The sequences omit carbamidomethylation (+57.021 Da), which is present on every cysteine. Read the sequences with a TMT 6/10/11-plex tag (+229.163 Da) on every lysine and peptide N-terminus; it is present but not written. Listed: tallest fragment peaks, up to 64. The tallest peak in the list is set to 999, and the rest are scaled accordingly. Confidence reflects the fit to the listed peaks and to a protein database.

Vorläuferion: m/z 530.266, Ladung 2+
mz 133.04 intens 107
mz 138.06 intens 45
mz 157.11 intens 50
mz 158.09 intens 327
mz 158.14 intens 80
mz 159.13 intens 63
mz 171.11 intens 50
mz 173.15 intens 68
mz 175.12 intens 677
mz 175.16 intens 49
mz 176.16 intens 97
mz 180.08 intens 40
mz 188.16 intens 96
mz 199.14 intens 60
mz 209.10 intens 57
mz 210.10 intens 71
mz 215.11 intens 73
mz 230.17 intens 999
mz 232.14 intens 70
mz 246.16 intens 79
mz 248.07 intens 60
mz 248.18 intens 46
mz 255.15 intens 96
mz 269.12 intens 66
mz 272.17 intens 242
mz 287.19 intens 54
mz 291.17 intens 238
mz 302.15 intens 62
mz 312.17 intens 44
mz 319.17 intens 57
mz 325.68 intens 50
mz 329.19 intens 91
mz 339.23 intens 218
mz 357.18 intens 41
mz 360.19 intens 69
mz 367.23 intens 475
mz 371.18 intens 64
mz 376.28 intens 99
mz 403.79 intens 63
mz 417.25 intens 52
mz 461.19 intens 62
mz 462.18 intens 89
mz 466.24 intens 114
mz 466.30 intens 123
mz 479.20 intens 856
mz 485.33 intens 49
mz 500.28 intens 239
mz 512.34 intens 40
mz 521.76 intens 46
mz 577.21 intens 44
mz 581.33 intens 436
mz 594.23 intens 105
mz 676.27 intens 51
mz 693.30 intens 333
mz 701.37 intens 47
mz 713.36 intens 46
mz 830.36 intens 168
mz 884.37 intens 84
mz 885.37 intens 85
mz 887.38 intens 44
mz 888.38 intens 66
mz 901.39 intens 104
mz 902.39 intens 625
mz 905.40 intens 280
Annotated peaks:
immonium C(cam) 133.04
y_1-H2O 157.11
y_1-NH3 158.09
y_1 175.12
y_2-NH3 215.11
tag ion 230.17
y_2 232.14
CS internal 248.07
y_3-NH3 302.15
y_3 319.17
a_1 339.23
b_1 367.23
b_4++ 371.18
y_4-H2O 461.19
y_4-NH3 462.18
b_2 466.30
y_4 479.20
precursor-NH3++ 521.76
y_5-NH3 577.21
b_3 581.33
y_5 594.23
y_6-NH3 676.27
y_6 693.30
Putative peptide: HVDCSGR (firm, 99%)
Mods: only the fixed ones
Molecular formula: C39[13C]4H71N14[15N]O14S
Monoisotopic mass: 1058.5130 Da
Share of listed intensity explained: 57%
Bonds covered: 6 of 6
Source protein: Oligodendrocyte-myelin glycoprotein (Omg, Q63912)
Location: 38-44
Organism: Mus musculus
Observed mass: 1058.517 Da
Residues whose order the peaks leave open: none

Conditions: The origin of the sample is Mus musculus. The sample: material: spinal cord, Triton X-100 insoluble fraction; extract: 0.5% Triton X-100 insoluble fraction. Peptides were generated by digestion with trypsin. MS/MS acquired on Orbitrap Fusion Lumos.